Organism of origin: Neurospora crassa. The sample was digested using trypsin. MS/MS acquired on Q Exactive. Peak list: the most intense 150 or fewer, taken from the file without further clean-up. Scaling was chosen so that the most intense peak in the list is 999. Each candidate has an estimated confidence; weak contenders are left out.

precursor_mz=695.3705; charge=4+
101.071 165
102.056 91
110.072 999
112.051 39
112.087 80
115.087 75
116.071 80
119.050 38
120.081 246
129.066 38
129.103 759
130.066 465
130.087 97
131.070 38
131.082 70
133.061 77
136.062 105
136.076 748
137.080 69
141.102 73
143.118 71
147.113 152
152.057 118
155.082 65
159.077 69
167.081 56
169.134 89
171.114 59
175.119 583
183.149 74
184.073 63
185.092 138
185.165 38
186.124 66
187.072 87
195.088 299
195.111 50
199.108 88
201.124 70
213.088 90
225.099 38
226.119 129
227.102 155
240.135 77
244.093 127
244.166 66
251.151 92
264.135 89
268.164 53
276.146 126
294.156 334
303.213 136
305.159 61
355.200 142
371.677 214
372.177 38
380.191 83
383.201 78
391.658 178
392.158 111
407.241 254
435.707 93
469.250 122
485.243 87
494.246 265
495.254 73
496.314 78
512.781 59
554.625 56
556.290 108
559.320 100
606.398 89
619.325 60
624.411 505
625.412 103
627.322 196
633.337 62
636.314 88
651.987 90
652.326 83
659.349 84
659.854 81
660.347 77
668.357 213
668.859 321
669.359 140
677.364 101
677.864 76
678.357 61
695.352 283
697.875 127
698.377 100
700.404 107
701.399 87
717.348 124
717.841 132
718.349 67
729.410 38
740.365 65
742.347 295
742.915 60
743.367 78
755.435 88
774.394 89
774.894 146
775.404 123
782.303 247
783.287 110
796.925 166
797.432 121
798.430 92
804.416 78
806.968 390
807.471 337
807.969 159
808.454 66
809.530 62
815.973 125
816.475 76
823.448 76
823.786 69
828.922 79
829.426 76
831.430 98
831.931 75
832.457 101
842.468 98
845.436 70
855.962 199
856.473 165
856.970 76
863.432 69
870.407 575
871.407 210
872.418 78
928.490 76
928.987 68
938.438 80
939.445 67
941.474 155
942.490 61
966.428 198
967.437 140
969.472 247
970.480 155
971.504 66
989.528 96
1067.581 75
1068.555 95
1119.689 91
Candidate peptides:
* RGPSASADQVVPGGRGS(+79.97)PAAAGKPPGLLK (0.90)
Monoisotopic mass: 2777.4338 Da
Error: +6.9 ppm
Share of listed intensity explained: 30%
Backbone bonds with an ion: 11 of 28
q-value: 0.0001
Organism: Neurospora crassa
Residues the ladder does not order: R1-A5, P12-S17, P18-A21, G22-K23, P24-L28
Identified fragments: y1 +K = 147.113, y6 = 624.411, y8 +GK = 809.530, y12 = 1119.689, y18²⁺ = 855.962, b5 = 469.250, b6 +S = 556.290, b7 +A = 627.322, b8 +D = 742.347, b8²⁺ = 371.677, b9 +Q = 870.407, b9²⁺ = 435.707, b10 +V = 969.472, b10²⁺ = 485.243, b11 +V = 1068.555, y1-H2O = 129.103, y1-NH3 = 130.087, y18-H3PO4²⁺ = 806.968, y22-H2O²⁺ = 1067.581, b3-NH3 = 294.156, b7-H2O²⁺ = 305.159, internal PAA = 240.135, internal PGL = 268.164, immonium Q = 101.071, immonium R-NH3 = 112.087, b8²⁺ 13C = 372.177, y6 13C = 625.412, y18-H3PO4²⁺ 13C = 807.471, y18-H3PO4²⁺ 13C2 = 807.969, b9 13C = 871.407, b9 13C2 = 872.418, b10 13C = 970.480